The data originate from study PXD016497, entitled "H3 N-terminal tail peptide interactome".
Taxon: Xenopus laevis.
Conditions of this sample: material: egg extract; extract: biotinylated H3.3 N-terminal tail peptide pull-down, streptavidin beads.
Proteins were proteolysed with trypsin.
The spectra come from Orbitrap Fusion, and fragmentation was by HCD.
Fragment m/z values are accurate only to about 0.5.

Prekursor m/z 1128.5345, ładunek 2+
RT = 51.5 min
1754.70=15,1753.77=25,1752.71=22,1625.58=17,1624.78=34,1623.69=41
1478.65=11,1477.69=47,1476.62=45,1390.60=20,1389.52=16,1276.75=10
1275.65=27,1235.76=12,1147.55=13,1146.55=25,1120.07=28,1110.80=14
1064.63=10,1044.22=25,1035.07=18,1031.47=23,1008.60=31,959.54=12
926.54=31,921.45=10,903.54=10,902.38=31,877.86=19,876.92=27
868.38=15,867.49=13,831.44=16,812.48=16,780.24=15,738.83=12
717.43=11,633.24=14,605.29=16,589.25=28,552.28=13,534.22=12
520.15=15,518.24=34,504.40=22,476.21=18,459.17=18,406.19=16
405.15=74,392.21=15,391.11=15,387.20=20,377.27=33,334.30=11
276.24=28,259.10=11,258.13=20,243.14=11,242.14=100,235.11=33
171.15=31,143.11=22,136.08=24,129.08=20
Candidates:
  GIAYVEFSNEDEANKALEEK | 0.99
PTMs: none
Formula: C98H150N24O37
Error: -2.2 ppm
Explained intensity: 69%
Bonds covered: 15 of 19
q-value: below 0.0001
Neutral mass: 2255.054 Da
Stretches of unproven order: G1-I2, Y4-V5, L17-E18, E19-K20
Peak annotations: 276.24 [y2+], 518.24 [y4+], 589.25 [y5+], 717.43 [y6+], 831.44 [y7+], 902.38 [y8+], 1031.47 [y9+], 1146.55 [y10+], 1275.65 [y11+], 1389.52 [y12+], 1476.62 [y13+], 738.83 [y13++], 1623.69 [y14+], 812.48 [y14++], 1752.71 [y15+], 876.92 [y15++], 171.15 [b2+], 242.14 [b3+], 633.24 [b6+], 780.24 [b7+], 867.49 [b8+], 129.08 [y1-H2O+], 258.13 [y2-H2O+], 387.20 [b4-H2O+], 143.11 [a2+], 377.27 [a4+], 476.21 [a5+], 605.29 [a6+], 405.15 [y3+ or b4+], 926.54 [y16++ or b17++], 136.08 [imm. Y], 903.54 [y8+ isotope], 1147.55 [y10+ isotope], 1276.75 [y11+ isotope], 1477.69 [y13+ isotope], 1624.78 [y14+ isotope], 1753.77 [y15+ isotope]